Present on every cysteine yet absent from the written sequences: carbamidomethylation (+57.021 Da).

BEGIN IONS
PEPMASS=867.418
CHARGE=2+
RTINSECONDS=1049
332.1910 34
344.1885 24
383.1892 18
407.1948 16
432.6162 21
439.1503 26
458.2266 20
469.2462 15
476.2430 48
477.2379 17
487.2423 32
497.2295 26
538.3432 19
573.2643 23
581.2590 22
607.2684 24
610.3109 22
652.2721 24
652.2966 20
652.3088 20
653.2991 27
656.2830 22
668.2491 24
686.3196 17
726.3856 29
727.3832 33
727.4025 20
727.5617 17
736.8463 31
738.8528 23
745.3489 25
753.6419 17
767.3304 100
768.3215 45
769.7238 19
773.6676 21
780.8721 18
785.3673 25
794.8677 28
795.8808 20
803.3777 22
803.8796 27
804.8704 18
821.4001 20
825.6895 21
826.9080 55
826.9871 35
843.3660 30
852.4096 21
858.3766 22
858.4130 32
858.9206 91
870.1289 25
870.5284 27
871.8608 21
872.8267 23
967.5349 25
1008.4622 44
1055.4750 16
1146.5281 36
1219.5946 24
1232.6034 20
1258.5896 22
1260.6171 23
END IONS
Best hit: VGATEGHDLQHISNQK (0.35)
Interpreted peaks: y4 (476.2430), y6 (726.3856), y8 (967.5349), y10 (1219.5946), y10 2+ (610.3109), b5 (458.2266), b7 (652.3088), b8 (767.3304), b10 (1008.4622), b11 2+ (573.2643), y13-NH3 2+ (745.3489), y14-NH3 2+ (780.8721), b6-H2O (497.2295), b15-H2O 2+ (785.3673), parent-H2O 2+ (858.4130), parent-NH3 2+ (858.9206)

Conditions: Recorded for this sample: organism: Macaca fascicularis; material: sperm. Peptides were generated by digestion with trypsin. The mass spectrometer was timsTOF Pro.